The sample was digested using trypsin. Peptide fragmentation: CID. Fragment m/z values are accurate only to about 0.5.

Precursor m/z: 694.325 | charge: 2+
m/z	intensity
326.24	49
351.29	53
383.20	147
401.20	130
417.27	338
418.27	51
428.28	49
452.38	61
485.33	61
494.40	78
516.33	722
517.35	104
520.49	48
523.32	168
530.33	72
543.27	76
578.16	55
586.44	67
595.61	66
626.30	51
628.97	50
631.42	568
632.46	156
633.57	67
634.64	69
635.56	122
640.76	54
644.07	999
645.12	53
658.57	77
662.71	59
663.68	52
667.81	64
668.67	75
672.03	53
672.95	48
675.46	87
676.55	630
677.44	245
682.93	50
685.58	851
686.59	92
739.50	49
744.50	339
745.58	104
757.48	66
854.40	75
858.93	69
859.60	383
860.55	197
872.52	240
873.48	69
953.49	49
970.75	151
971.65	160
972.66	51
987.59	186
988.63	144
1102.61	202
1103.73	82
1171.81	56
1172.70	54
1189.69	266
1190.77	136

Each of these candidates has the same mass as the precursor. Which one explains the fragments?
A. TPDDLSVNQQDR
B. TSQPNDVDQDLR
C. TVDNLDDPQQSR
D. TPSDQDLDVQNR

Which one? D, TPSDQDLDVQNR. b and y ions matched: 6 for A, 3 for B, 3 for C and 15 for D.

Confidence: confident
Labelled peaks:
* 417.27 = y3 +QNR
* 516.33 = y4 +V
* 631.42 = y5 +D
* 744.50 = y6 +L
* 859.60 = y7 +D
* 987.59 = y8 +Q
* 494.40 = y8++
* 1102.61 = y9 +D
* 1189.69 = y10 +S
* 595.61 = y10++
* 644.07 = y11++ +P
* 401.20 = b4
* 757.48 = b7 +QDL
* 872.52 = b8 +D
* 971.65 = b9 +V
* 383.20 = b4-H2O
* 626.30 = b6-H2O
* 739.50 = b7-H2O
* 854.40 = b8-H2O
* 953.49 = b9-H2O
* 685.58 = precursor-H2O++
* 418.27 = y3 13C
* 517.35 = y4 13C
* 632.46 = y5 13C
* 745.58 = y6 13C
* 860.55 = y7 13C
* 873.48 = b8 13C
* 972.66 = b9 13C
* 988.63 = y8 13C
* 1103.73 = y9 13C
* 1190.77 = y10 13C